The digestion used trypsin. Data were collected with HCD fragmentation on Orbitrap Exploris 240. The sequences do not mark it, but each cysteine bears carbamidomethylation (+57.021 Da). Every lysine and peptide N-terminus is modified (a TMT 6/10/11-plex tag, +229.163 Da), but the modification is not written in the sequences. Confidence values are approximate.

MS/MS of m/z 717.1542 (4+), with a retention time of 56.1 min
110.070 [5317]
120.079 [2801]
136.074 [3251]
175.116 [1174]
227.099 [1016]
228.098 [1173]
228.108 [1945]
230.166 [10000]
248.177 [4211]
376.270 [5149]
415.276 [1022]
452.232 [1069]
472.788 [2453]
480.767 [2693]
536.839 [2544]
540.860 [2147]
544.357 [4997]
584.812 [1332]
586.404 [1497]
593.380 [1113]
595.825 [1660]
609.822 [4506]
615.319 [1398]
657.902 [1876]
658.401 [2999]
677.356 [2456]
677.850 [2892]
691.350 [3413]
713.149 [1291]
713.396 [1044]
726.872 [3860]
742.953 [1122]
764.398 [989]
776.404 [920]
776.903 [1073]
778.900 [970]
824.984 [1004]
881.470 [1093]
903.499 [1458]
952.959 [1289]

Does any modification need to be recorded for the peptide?
Yes. Modification(s): deamidation on N4.

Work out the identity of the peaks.
376.270: y1 +K; 544.357: y3 +PA; 658.401: y4 +N; 536.839: y6^2+ +GK; 593.380: y7^2+ +L; 657.902: y8^2+ +E; 742.953: y10^2+ +AV; 415.276: b3^2+ +KLE; 472.788: b4^2+ +N(+0.98); 609.822: b6^2+ +CN; 691.350: b7^2+ +Y; 726.872: b8^2+ +A; 776.404: b9^2+ +V; 136.074: imm Y; 230.166: whole tag; 776.903: b9^2+ isotope

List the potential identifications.
KLEN(+0.98)CNYAVELGKNPAK - 0.90 or KLENCN(+0.98)YAVELGKNPAK - 0.05
The peaks do not settle the modification site.

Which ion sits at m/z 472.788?
m/z 472.788 is due to b4^2+, that is, the first 4 residues (KLEN), charge 2+.

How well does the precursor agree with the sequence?
The theoretical value, m/z 717.1633, yields a relative error of -12.7 ppm.

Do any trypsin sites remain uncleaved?
After K1 and K13; 2 in total.